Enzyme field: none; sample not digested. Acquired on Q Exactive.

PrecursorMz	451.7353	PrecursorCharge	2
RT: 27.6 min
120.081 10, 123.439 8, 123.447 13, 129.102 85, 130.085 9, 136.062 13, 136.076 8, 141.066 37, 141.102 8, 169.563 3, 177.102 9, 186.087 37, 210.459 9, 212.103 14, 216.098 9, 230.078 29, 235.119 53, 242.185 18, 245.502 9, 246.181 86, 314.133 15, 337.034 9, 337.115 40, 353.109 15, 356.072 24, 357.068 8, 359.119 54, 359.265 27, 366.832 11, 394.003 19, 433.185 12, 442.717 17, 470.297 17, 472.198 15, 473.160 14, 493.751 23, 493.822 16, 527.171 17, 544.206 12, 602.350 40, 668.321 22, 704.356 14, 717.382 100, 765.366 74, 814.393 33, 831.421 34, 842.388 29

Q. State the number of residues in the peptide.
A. A total of 8 residues.

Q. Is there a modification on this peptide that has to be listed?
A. No, nothing to report.

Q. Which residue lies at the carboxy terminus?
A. Valine, V.

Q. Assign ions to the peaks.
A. 186.087 -> b2, 246.181 -> y2, 359.119 -> internal-DNE, 359.265 -> y3, 470.297 -> y4-H2O, 473.160 -> internal-NDNE, 527.171 -> b5-NH3, 602.350 -> y5, 717.382 -> y6, 814.393 -> y7-NH3, 831.421 -> y7

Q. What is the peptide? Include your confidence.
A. ANDNEIKV
How sure: high

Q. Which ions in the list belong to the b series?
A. b2.